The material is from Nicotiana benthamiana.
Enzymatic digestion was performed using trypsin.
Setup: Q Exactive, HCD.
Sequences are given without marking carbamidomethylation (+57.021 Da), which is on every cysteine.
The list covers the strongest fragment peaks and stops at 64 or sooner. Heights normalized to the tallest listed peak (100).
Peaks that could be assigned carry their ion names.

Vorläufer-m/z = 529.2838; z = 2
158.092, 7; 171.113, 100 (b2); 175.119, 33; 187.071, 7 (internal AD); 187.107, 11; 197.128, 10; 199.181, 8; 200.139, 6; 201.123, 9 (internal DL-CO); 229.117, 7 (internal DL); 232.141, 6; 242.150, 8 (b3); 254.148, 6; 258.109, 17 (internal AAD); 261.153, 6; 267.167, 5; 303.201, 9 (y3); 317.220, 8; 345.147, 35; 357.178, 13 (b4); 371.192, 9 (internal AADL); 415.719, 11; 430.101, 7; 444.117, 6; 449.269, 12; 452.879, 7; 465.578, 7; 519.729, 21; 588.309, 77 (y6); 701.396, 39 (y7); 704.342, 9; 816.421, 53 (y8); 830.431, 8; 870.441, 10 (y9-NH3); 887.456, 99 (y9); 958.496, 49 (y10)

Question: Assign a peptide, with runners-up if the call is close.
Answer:
- VAADLGNNGVK (firm, 99%)

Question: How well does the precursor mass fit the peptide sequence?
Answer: The calculated m/z comes out at 529.2855, for an error of -3.1 ppm.

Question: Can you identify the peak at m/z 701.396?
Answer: m/z 701.396 is assigned as y7, that is, the last 7 residues (LGNNGVK), charge 1+.

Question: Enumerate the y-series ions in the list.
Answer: y3, y6, y7, y8, y9 and y10.